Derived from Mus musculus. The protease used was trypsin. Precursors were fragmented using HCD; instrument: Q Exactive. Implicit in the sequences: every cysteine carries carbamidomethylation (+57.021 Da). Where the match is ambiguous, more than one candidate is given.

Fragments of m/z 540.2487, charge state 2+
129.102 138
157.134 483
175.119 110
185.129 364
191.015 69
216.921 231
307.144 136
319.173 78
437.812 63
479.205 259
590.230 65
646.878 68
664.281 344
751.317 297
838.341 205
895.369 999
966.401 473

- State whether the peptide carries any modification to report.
  No reportable modification.

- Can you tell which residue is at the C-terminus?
  Arginine, symbol R.

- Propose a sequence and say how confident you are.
  LAGSSGQCSGR
Assignment confidence: 99%

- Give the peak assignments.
  175.119 y1 | 319.173 y3 | 479.205 y4 | 664.281 y6 | 751.317 y7 | 838.341 y8 | 895.369 y9 | 966.401 y10 | 185.129 b2 | 590.230 y5-NH3 | 157.134 a2

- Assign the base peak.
  m/z 895.369, ion y9, the last 9 residues (GSSGQCSGR), charge 1+.

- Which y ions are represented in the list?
  y1, y3, y4, y6, y7, y8, y9 and y10.

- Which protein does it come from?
  Putative DMBT1-like protein (Cdcp3, Q8BZE1), residues 682 to 692.